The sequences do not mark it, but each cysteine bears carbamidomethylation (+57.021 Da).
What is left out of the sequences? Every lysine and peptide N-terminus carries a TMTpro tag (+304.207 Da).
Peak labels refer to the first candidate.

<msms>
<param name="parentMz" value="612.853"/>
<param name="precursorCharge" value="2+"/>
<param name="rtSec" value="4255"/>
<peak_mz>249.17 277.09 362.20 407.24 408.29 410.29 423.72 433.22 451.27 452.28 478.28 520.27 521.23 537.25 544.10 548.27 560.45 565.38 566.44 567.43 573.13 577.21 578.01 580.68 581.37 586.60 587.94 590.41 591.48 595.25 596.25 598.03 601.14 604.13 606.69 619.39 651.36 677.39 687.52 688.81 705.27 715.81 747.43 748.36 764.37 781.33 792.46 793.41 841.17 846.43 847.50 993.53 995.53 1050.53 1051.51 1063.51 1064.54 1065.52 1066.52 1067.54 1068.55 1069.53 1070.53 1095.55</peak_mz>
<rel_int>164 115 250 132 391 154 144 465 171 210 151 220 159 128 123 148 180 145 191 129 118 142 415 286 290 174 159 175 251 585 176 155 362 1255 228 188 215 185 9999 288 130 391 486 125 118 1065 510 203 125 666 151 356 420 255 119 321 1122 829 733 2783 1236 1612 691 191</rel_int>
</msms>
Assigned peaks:
  792.46 y7
  433.22 b1 +Q
  520.27 b2 +S
  747.43 b4 +VQ
  846.43 b5 +V
  993.53 b6 +F
  1050.53 b7 +G
  362.20 y3-17
  591.48 a3
  604.13 p-18^2
  748.36 b4 M+1
  793.41 y7 M+1
  847.50 b5 M+1
  1051.51 b7 M+1
Putative IDs:
1. QSVQVFGR	90%
Mods: only the fixed ones; Monoisotopic mass: 1223.6947 Da; Bond coverage: 6 of 7; Protein match: Small ribosomal subunit protein uS9 (RPS16, P62249); Residues whose order the peaks leave open: V3-Q4

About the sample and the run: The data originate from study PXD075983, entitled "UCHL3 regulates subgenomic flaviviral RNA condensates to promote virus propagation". Biological source: Homo sapiens. Protease for the digest: trypsin. Acquisition: CID on Q Exactive HF. Fragment m/z values are accurate only to about 0.5.